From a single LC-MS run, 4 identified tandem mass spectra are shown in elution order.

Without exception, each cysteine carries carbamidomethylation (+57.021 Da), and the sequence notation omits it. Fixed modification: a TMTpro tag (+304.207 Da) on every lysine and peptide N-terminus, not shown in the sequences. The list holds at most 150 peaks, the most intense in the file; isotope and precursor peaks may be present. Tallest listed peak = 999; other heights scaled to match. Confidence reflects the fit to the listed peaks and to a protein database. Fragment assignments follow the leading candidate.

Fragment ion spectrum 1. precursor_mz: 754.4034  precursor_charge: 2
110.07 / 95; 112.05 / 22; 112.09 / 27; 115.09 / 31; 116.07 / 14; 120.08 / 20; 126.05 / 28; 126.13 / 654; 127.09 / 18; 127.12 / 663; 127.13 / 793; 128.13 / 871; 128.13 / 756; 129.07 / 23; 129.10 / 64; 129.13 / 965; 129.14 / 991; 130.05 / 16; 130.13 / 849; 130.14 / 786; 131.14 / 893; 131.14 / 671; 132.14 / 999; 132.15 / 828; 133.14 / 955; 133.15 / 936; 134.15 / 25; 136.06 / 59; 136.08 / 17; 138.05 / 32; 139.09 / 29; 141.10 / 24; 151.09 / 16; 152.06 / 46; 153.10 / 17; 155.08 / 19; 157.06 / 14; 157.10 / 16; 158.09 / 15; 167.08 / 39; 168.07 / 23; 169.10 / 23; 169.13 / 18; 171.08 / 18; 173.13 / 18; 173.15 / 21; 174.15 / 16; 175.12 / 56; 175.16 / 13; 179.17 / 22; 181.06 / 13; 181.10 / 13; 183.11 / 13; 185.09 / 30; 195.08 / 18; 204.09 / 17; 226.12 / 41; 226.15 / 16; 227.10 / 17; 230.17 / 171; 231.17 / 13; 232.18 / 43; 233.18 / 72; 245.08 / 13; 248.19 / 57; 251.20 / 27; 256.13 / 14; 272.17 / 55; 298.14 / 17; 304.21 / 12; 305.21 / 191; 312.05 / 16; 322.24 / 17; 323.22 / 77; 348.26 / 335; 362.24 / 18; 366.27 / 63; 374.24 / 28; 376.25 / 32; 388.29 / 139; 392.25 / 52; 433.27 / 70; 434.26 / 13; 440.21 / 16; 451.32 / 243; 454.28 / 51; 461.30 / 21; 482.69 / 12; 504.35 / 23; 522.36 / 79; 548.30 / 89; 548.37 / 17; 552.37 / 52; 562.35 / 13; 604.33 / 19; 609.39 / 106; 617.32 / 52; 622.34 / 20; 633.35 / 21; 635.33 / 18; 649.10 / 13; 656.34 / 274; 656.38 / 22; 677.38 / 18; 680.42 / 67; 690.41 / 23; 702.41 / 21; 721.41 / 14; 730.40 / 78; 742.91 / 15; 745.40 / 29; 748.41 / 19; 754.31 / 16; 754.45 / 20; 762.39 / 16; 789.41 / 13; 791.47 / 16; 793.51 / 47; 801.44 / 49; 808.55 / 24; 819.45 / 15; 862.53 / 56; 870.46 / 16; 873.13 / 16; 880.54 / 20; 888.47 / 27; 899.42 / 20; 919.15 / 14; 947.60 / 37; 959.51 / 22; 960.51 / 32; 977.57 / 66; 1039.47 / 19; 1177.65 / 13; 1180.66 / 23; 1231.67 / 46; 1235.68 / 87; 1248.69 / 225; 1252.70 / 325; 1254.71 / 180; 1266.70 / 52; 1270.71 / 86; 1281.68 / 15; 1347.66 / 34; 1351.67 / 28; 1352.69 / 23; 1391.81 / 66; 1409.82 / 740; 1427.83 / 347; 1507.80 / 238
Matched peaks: y_1 +K 451.32 | y_2 +A 522.36 | y_3 +S 609.39 | y_4 +A 680.42 | y_5 +L 793.51 | y_6 +S(+79.97) 960.51 | b_1 +Q 433.27 | b_2 +D 548.30 | b_5 +S(+79.97)LA 899.42 | y_2-H2O 504.35 | y_6-H3PO4 862.53 | y_7-H3PO4 977.57 | b_3-H3PO4 617.32 | b_4-H3PO4 730.40 | b_5-H3PO4 801.44 | b_6-H3PO4 888.47 | b_7-H3PO4 959.51 | b_7-H2O 1039.47 | prec-H2O 2+ 745.40 | prec 1507.80 | cleaved tag 305.21 | reporter ion 126.13 | reporter ion 127.12 | reporter ion 127.13 | reporter ion 128.13 | reporter ion 128.13 | reporter ion 129.13 | reporter ion 129.14 | reporter ion 130.13 | reporter ion 130.14 | reporter ion 131.14 | reporter ion 131.14 | reporter ion 132.14 | reporter ion 132.15 | reporter ion 133.14 | reporter ion 133.15 | reporter ion 134.15
Proposed sequence: QDS(+79.97)LASAK (high, 99%)

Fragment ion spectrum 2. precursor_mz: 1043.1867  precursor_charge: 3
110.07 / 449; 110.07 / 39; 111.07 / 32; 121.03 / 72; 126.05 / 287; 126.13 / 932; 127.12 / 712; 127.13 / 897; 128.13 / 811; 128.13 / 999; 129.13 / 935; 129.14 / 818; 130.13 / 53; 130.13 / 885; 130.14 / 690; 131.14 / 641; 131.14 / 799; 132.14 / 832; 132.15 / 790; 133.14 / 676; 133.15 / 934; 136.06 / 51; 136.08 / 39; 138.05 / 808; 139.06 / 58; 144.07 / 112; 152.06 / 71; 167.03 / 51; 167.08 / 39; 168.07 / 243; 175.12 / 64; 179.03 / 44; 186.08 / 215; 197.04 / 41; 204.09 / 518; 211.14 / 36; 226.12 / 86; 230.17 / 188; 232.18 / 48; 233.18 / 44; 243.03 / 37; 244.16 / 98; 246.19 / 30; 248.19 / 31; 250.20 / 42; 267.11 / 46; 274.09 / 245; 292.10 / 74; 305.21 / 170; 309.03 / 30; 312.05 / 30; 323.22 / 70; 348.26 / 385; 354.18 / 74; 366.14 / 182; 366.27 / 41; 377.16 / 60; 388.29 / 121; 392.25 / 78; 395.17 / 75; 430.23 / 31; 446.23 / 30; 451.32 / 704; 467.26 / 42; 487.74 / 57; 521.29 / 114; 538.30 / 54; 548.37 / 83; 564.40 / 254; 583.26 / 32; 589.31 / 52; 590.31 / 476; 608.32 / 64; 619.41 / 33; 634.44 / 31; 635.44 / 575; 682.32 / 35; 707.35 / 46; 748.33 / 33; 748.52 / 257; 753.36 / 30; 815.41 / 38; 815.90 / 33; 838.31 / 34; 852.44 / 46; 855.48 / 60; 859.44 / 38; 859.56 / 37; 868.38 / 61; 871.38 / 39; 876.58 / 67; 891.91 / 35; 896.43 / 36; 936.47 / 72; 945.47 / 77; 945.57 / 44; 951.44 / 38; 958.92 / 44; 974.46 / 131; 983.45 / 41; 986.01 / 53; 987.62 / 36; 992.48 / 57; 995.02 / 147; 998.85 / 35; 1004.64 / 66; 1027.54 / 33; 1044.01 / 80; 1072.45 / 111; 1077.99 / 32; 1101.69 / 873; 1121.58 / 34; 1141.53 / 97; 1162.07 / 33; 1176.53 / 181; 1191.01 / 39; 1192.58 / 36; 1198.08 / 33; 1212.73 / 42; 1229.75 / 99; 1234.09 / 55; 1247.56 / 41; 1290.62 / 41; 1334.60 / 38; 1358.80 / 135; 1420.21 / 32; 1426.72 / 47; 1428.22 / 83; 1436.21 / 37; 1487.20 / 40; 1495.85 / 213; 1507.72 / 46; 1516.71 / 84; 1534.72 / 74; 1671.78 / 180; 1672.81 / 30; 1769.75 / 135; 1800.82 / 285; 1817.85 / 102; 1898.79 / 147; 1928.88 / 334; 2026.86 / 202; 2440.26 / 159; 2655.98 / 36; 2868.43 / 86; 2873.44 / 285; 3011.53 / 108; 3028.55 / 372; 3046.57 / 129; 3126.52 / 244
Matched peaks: y_1 +K 451.32 | y_2 +I 564.40 | y_3 +A 635.44 | y_4 +I 748.52 | y_5 +Q 876.58 | y_6 +Q 1004.64 | y_7 +P 1101.69 | y_8 +Q 1229.75 | y_9 +E 1358.80 | y_10 +H 1495.85 | y_18 2+ 1121.58 | y_20 +PT 2440.26 | b_1 +S 392.25 | b_2 +E 521.29 | b_7 1072.45 | b_14 1769.75 | b_15 +E 1898.79 | b_16 +Q 2026.86 | y_5-NH3 859.56 | y_6-NH3 987.62 | y_8-NH3 1212.73 | b_3-H3PO4 590.31 | b_5-H2O 868.38 | b_6-H3PO4 859.44 | b_9-H3PO4 1176.53 | b_10-H3PO4 1247.56 | b_11-H3PO4 1334.60 | b_13-H3PO4 1534.72 | b_14-H3PO4 1671.78 | b_15-H3PO4 1800.82 | b_16-H3PO4 1928.88 | b_19-H3PO4 2+ 1141.53 | b_20-H3PO4 2+ 1198.08 | internal-QP 226.12 | internal-HE 267.11 | internal-QPQ 354.18 | internal-HEQ-H2O 377.16 | internal-HEQ 395.17 | internal-PQQI 467.26 | internal-PQQIA 538.30 | Imm-H 110.07 | cleaved tag 305.21 | reporter ion 126.13 | reporter ion 127.12 | reporter ion 127.13 | reporter ion 128.13 | reporter ion 128.13 | reporter ion 129.13 | reporter ion 129.14 | reporter ion 130.13 | reporter ion 130.13 | reporter ion 130.14 | reporter ion 131.14 | reporter ion 131.14 | reporter ion 132.14 | reporter ion 132.15 | reporter ion 133.14 | reporter ion 133.15 | Imm-H isotope 111.07
Proposed sequence: SES(+79.97)PTADSDASSLHEQPQQIAIK (fairly high, 85%) / SESPT(+79.97)ADSDASSLHEQPQQIAIK (very low, 15%)
The peaks do not settle the modification site.

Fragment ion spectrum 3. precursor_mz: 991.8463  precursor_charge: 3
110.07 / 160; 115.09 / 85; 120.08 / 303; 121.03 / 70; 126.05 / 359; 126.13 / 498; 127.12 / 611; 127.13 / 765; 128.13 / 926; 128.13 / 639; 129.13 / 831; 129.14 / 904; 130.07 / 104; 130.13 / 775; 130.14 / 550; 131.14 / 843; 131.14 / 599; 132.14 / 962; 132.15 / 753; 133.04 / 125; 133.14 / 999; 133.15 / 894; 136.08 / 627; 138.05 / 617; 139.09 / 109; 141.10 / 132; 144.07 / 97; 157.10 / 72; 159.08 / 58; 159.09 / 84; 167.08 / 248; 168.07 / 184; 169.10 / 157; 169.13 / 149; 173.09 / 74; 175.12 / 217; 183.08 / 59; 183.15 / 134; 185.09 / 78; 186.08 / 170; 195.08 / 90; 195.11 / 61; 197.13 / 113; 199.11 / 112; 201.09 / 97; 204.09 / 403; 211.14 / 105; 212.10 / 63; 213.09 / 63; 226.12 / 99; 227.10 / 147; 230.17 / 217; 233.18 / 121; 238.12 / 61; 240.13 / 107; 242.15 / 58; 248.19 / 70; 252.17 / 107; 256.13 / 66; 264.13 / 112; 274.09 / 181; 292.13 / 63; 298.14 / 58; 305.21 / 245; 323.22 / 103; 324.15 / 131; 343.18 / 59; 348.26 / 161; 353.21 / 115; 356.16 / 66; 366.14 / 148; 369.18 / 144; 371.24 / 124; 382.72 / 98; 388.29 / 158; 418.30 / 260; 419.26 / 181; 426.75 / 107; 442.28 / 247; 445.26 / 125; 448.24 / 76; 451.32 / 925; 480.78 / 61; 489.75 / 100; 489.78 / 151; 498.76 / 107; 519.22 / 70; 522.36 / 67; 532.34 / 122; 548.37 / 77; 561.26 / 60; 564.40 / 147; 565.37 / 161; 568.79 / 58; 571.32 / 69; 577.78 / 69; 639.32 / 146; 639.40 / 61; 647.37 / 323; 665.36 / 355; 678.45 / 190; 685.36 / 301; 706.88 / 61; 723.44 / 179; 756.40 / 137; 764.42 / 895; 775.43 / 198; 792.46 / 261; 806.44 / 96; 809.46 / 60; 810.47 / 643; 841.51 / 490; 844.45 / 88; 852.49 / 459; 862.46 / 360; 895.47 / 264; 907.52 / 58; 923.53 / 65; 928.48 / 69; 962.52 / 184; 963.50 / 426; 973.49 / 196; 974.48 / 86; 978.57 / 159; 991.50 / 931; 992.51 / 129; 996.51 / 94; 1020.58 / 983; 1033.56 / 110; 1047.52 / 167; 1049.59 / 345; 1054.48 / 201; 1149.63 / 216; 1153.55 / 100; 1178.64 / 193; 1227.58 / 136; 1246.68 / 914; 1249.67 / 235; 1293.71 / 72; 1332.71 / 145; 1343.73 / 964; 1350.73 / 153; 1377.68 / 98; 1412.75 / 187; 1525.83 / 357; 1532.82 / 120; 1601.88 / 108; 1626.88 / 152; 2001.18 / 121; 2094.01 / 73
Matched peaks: y_1 +R 175.12 | y_3 +PV 371.24 | y_4 +A 442.28 | y_5 +E 571.32 | y_8 +PAL 852.49 | y_8 2+ 426.75 | y_9 +A 923.53 | y_10 +P 1020.58 | y_11 +E 1149.63 | y_12 +P 1246.68 | y_13 +P 1343.73 | b_1 +L 418.30 | b_2 +F 565.37 | b_4 +GT 723.44 | b_5 +S 810.47 | b_6 +P 907.52 | b_8 +AA 1049.59 | b_9 +E 1178.64 | b_10 +A 1249.67 | b_11 +T 1350.73 | y_14-H3PO4 1412.75 | y_14-H3PO4 2+ 706.88 | y_15-H3PO4 1525.83 | y_16-H3PO4 1626.88 | y_21-H3PO4 2+ 1033.56 | b_5-H2O 792.46 | b_11-H2O 1332.71 | b_13-H3PO4 1532.82 | internal-SPA-H2O 238.12 | internal-PAA 240.13 | internal-SPA 256.13 | internal-PPE 324.15 | internal-PAAE 369.18 | Imm-F 120.08 | cleaved tag 305.21 | reporter ion 126.13 | reporter ion 127.12 | reporter ion 127.13 | reporter ion 128.13 | reporter ion 128.13 | reporter ion 129.13 | reporter ion 129.14 | reporter ion 130.13 | reporter ion 130.14 | reporter ion 131.14 | reporter ion 131.14 | reporter ion 132.14 | reporter ion 132.15 | reporter ion 133.14 | reporter ion 133.15
Proposed sequence: LFGTSPAAEATIS(+79.97)PPEPAPALEAPVR (high, 99%)

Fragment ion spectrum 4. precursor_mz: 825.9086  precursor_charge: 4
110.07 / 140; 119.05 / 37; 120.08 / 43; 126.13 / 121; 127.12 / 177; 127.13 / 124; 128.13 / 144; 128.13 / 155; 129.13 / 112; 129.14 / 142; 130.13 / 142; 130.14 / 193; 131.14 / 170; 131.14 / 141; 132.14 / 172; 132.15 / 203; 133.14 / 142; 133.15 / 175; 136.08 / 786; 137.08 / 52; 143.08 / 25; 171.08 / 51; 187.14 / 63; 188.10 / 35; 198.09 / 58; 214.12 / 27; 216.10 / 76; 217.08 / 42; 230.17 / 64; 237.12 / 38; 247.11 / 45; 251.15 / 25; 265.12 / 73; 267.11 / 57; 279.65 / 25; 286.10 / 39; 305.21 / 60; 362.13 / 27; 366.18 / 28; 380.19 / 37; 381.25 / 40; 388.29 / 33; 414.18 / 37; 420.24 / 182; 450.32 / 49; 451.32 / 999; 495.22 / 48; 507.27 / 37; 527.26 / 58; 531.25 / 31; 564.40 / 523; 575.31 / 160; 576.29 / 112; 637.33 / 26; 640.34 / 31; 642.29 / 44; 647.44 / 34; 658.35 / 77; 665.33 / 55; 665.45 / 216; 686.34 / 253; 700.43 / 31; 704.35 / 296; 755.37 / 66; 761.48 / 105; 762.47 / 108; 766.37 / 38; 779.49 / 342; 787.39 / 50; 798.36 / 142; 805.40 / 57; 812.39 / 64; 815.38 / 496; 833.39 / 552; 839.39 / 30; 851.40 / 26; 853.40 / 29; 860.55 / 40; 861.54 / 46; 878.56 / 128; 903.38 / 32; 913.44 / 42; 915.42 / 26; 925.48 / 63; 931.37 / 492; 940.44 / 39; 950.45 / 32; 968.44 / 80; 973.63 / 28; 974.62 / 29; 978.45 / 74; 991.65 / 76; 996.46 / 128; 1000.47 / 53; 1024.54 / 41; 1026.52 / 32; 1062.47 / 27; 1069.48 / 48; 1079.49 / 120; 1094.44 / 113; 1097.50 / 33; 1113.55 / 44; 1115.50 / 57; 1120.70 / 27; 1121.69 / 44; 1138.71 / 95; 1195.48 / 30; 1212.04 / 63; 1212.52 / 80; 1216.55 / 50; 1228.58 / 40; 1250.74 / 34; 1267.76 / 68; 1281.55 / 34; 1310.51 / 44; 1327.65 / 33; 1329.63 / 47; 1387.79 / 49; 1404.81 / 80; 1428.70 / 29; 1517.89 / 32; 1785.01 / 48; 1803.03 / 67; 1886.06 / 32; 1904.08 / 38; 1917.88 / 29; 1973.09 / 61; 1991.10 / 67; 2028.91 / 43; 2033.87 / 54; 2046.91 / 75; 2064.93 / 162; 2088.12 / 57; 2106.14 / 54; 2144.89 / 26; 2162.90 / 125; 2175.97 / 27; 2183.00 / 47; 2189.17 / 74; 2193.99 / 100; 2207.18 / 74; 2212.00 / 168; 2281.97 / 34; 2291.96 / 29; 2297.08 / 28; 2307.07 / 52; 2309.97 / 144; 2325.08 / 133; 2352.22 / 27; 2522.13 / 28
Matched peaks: y_1 +K 451.32 | y_2 +L 564.40 | y_3 +T 665.45 | y_4 +N 779.49 | y_5 +V 878.56 | y_6 +L 991.65 | y_7 +F 1138.71 | y_8 +E 1267.76 | y_9 +H 1404.81 | y_10 +L 1517.89 | y_13 +GID 1803.03 | y_14 +T 1904.08 | y_15 +S 1991.10 | y_16 +D 2106.14 | y_17 +T 2207.18 | b_1 +D 420.24 | b_2 +S 507.27 | b_5 +S(+79.97)QE 931.37 | b_6 +Y 1094.44 | b_7 +T 1195.48 | b_8 +D 1310.51 | b_15 2033.87 | b_16 +E 2162.90 | b_17 +F 2309.97 | b_18 2+ +L 1212.04 | b_19 +V 2522.13 | y_3-H2O 647.44 | y_4-H2O 761.48 | y_4-NH3 762.47 | y_4-H2O 2+ 381.25 | y_5-H2O 860.55 | y_5-NH3 861.54 | y_6-H2O 973.63 | y_6-NH3 974.62 | y_7-H2O 1120.70 | y_7-NH3 1121.69 | y_8-NH3 1250.74 | y_9-NH3 1387.79 | y_13-H2O 1785.01 | y_14-H2O 1886.06 | y_15-H2O 1973.09 | y_16-H2O 2088.12 | y_17-H2O 2189.17 | y_18-H2O 2352.22 | b_3-H3PO4 576.29 | b_4-H3PO4 704.35 | b_5-H3PO4 833.39 | b_6-H3PO4 996.46 | b_7-H3PO4 1097.50 | b_8-H3PO4 1212.52 | b_15-H3PO4 2+ 968.44 | b_16-H3PO4 2064.93 | b_16-H2O 2144.89 | b_17-H3PO4 2212.00 | b_17-H2O 2291.96 | b_18-H3PO4 2325.08 | a_5 903.38 | a_17 2281.97 | internal-NT-CO 188.10 | internal-NT-H2O 198.09 | internal-VN 214.12 | internal-NT 216.10 | internal-TD 217.08 | internal-YT-CO 237.12 | internal-YT-H2O 247.11 | internal-LH 251.15 | internal-YT 265.12 | internal-HE 267.11 | internal-DLH 366.18 | internal-LHE 380.19 | internal-HEF 414.18 | internal-DLHE 495.22 | internal-LHEF 527.26 | Imm-H 110.07 | Imm-F 120.08 | Imm-Y 136.08 | cleaved tag 305.21 | reporter ion 126.13 | reporter ion 127.12 | reporter ion 127.13 | reporter ion 128.13 | reporter ion 128.13 | reporter ion 129.13 | reporter ion 129.14 | reporter ion 130.13 | reporter ion 130.14 | reporter ion 131.14 | reporter ion 131.14 | reporter ion 132.14 | reporter ion 132.15 | reporter ion 133.14 | reporter ion 133.15 | Imm-Y isotope 137.08
Proposed sequence: DSS(+79.97)QEYTDSTGIDLHEFLVNTLK (fairly high, 95%)

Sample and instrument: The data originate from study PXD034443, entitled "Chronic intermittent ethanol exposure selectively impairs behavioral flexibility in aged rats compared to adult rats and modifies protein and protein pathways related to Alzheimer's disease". The sample originates from Rattus norvegicus. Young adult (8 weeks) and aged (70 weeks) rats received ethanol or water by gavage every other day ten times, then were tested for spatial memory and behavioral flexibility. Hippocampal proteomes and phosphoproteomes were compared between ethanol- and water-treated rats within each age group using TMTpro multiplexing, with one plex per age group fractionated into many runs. Protein cleavage by trypsin. Spectrometer: Q Exactive HF.